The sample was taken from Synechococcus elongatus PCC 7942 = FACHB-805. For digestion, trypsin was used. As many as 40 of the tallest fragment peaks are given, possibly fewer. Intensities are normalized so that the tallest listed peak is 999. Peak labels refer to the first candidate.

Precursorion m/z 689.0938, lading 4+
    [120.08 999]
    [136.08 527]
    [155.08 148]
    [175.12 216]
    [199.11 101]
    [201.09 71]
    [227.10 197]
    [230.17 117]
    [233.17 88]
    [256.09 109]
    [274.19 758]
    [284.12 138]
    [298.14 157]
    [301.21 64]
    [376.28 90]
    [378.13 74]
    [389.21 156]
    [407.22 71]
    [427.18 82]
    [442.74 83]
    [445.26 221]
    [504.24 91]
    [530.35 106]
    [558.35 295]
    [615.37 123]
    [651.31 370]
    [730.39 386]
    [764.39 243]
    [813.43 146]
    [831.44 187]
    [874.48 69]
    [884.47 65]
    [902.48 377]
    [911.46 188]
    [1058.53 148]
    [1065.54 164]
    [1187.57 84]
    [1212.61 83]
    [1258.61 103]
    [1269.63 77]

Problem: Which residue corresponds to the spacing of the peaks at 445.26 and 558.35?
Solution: It works out to 113.09, which fits leucine or isoleucine (L/I) (residue mass 113.08).

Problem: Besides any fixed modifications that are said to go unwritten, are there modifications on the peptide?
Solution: Modified: yes (a TMT 6/10/11-plex tag on the N-terminus).

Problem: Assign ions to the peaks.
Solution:
* 175.12 = y1 +R
* 274.19 = y2 +V
* 389.21 = y3 +D
* 504.24 = y4 +D
* 651.31 = y5 +F
* 764.39 = y6 +I
* 911.46 = y7 +F
* 1058.53 = y8 +F
* 1187.57 = y9 +E
* 1258.61 = y10 +A
* 301.21 = b1 +[TMT6plex]-A
* 445.26 = b3 +SG
* 558.35 = b4 +I
* 615.37 = b5 +G
* 730.39 = b6 +D
* 831.44 = b7 +T
* 902.48 = b8 +A
* 1065.54 = b9 +Y
* 1212.61 = b10 +F
* 1269.63 = b11 +G
* 813.43 = b7-H2O
* 884.47 = b8-H2O
* 530.35 = a4
* 874.48 = a8
* 155.08 = int(GP)
* 199.11 = int(PE-CO)
* 201.09 = int(EA)
* 227.10 = int(PE)
* 284.12 = int(GPE)
* 298.14 = int(PEA)
* 378.13 = int(FDD)
* 427.18 = int(PEAE)
* 120.08 = imm F
* 136.08 = imm Y
* 230.17 = whole tag

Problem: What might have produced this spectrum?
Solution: [TMT6plex]-ASGIGDTAYFGPEAEFFIFDDVR (probable)

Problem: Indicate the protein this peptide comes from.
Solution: Glutamine synthetase (Synpcc7942_2156, Q31L83), residues 120 to 142 (shared; other genes: 2).